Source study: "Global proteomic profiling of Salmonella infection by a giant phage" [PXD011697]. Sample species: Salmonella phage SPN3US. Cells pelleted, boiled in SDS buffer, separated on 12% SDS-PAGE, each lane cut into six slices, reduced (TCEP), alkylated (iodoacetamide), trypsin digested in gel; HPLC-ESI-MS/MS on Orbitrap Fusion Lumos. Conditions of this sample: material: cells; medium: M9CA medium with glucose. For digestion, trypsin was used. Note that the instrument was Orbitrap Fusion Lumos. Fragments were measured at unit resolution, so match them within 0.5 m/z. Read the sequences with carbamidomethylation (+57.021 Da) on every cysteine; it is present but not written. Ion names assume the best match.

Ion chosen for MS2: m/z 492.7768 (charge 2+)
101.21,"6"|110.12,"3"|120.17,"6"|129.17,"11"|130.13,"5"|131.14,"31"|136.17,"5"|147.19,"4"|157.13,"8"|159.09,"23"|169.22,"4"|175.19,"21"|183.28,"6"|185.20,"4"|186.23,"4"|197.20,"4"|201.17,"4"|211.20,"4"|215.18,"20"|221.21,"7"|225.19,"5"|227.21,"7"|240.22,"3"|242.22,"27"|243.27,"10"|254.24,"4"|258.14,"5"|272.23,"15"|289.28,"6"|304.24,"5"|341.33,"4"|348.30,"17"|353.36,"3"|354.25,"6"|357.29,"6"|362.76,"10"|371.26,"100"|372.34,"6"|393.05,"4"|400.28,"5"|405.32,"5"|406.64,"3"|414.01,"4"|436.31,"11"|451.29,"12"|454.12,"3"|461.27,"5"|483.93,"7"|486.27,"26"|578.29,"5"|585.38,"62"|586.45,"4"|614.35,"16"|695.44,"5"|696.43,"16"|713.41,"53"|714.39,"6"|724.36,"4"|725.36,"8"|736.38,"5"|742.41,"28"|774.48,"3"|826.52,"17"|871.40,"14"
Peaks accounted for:
  175.19 y1 +R
  371.26 y3 +PV
  486.27 y4 +D
  585.38 y5 +V
  713.41 y6 +Q
  357.29 y6(2+)
  826.52 y7 +L
  159.09 b2 +SA
  272.23 b3 +L
  400.28 b4 +Q
  614.35 b6 +VD
  157.13 y1-H2O
  353.36 y3-H2O
  354.25 y3-NH3
  695.44 y6-H2O
  696.43 y6-NH3
  348.30 y6-H2O(2+)
  254.24 b3-H2O
  131.14 a2
  586.45 y5 isotope
  714.39 y6 isotope
ID: SALQVDPVR, firm
Formula: C42H73N13O14; Theoretical neutral mass: 983.5400 Da; Matched intensity: 59%; Protein: Uncharacterized protein (SPN3US_0244, G5DEY7); Position in protein: 222-230; Precursor neutral mass: 983.539 Da; Residues whose order the peaks leave open: S1-A2, P7-V8